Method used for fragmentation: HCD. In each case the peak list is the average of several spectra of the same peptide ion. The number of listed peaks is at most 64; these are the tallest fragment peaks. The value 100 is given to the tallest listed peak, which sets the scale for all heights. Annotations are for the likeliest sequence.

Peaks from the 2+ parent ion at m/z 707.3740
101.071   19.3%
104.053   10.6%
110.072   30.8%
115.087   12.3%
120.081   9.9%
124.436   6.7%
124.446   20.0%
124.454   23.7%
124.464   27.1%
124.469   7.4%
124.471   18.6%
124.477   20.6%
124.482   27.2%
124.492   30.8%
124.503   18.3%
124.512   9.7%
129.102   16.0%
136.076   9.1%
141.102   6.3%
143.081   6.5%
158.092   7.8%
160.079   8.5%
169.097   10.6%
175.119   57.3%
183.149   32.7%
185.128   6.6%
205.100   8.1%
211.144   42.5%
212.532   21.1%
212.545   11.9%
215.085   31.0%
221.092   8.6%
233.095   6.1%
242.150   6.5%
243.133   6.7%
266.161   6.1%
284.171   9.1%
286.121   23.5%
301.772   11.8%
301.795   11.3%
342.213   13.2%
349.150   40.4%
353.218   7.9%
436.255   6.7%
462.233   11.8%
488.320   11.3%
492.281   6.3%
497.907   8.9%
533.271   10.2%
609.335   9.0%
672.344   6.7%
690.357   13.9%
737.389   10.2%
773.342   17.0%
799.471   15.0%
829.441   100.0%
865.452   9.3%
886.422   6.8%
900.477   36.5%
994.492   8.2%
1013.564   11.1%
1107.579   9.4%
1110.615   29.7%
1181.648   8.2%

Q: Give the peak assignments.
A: y1+ +R at 175.12 | y4+ +TVI at 488.32 | y7+ +PED at 829.44 | y8+ +A at 900.48 | y9+ +L at 1013.56 | y10+ +P at 1110.62 | y11+ +A at 1181.65 | b2+ +MT at 233.10 | y1-NH3+ at 158.09 | b2-H2O+ at 215.09 | b3-H2O+ at 286.12 | a2+ at 205.10 | internal-APLA at 353.22 | imm(M) at 104.05

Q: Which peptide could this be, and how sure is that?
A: MTAPLAPEDTVIR, very strong, 99%

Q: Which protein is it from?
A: 3-phosphoshikimate 1-carboxyvinyltransferase (aroA, P0A6D3), residues 178 to 190.

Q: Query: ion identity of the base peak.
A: At m/z 829.441 the ion is y7+, which denotes the last 7 residues (PEDTVIR), charge 1+.

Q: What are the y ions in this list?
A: y1, y4, y7, y8, y9, y10 and y11.

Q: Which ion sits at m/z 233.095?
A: The peak at m/z 233.095 comes from b2+, that is, the first 2 residues (MT), charge 1+.